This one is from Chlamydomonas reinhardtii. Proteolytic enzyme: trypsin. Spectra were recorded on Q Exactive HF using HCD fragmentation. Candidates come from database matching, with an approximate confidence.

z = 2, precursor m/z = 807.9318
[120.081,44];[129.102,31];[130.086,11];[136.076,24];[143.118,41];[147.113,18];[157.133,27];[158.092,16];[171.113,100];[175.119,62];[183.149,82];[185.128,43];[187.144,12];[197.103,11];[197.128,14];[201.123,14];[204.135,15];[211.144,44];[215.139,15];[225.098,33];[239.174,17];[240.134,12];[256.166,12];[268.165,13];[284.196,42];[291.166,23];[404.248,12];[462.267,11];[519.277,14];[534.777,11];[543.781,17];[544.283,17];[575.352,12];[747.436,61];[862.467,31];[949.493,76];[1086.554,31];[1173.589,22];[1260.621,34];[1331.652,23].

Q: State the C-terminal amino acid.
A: R (arginine).

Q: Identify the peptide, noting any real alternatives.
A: VALASSHSDATLSSLR
Posterior probability: 99%

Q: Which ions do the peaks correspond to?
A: 171.113 is b2, 949.493 is y9, 175.119 is y1, 747.436 is y7, 185.128 is int AL, 284.196 is b3, 143.118 is a2, 1260.621 is y12, 225.098 is int SH, 862.467 is y8, 1086.554 is y10, 157.133 is int AL-CO, 1331.652 is y13, 1173.589 is y11, 544.283 is y10++ isotope, 543.781 is y10++, 158.092 is y1-NH3, 215.139 is int TL, 197.128 is int TL-H2O, 201.123 is int LS, 575.352 is y5, 256.166 is int ALA, 187.144 is int TL-CO, 534.777 is y10-H2O++, 462.267 is y4, 197.103 is int SH-CO

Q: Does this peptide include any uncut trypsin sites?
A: None present.

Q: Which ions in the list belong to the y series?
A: y1, y4, y5, y7, y8, y9, y10, y11, y12 and y13.

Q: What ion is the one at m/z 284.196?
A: m/z 284.196 is labelled b3, which refers to the first 3 residues (VAL), charge 1+.